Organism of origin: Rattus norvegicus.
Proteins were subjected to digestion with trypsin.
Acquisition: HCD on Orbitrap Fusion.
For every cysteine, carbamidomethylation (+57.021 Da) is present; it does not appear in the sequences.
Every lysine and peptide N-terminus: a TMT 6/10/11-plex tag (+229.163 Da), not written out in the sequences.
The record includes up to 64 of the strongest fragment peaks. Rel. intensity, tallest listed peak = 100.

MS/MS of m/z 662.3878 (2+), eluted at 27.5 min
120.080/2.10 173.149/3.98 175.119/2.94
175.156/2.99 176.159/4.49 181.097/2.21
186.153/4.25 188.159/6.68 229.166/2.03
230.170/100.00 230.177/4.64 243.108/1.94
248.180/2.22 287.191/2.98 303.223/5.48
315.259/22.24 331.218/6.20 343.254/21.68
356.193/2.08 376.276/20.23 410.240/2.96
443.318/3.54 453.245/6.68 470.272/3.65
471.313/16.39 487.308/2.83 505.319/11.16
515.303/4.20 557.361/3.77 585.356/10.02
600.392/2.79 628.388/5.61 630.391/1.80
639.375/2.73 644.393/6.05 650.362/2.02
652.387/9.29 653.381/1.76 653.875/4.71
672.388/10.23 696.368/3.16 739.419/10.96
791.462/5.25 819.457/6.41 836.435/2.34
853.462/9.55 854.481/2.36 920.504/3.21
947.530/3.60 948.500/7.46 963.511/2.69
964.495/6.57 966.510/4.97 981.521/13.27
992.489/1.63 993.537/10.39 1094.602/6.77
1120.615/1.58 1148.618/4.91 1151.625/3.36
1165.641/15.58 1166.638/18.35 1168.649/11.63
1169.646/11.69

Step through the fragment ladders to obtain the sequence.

For the precursor at m/z 662.3878 in charge state 2+, the neutral mass is 1322.761 Da.

Stepping through the y ions from the C-terminus, beginning from water plus a proton (19.018):
y1 376.276: +357.258 = K(+229.16)
y2 505.319: +129.043 = E
y3 652.387: +147.068 = F
y4 739.419: +87.032 = S
y5 853.462: +114.043 = N
y6 981.521: +128.059 = Q
Beyond the last y ion, up to the whole peptide (MH+): 342.25 = L/I with the terminal +229.16

In the b series, reading runs from the N-terminus and begins at a proton (1.007):
b1 343.254: +342.247 = L/I with the terminal +229.16
b2 471.313: +128.059 = Q
b3 585.356: +114.043 = N
b4 672.388: +87.032 = S
b5 819.457: +147.069 = F
b6 948.500: +129.043 = E
What remains between the final b ion and the whole peptide (MH+, less water)? 357.26 = K(+229.16)

The matched peptide is IQNSFEK, calculated mass 1322.760 Da. These steps cannot tell L from I.

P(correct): 0.99
Identified fragments:
tag ion	230.170
a1	315.259
b1	343.254
y1	376.276
b2	471.313
y6	981.521
y2	505.319
y4	739.419
b4	672.388
b3	585.356
y5	853.462
y3	652.387
b6	948.500
y6-NH3	964.495
b5	819.457
a4	644.393
a5	791.462
precursor-NH3++	653.875
a3	557.361
a2	443.318
a6	920.504
y2-H2O	487.308
y6-H2O	963.511
y5-NH3	836.435
imm F	120.080
precursor-H2O++	653.381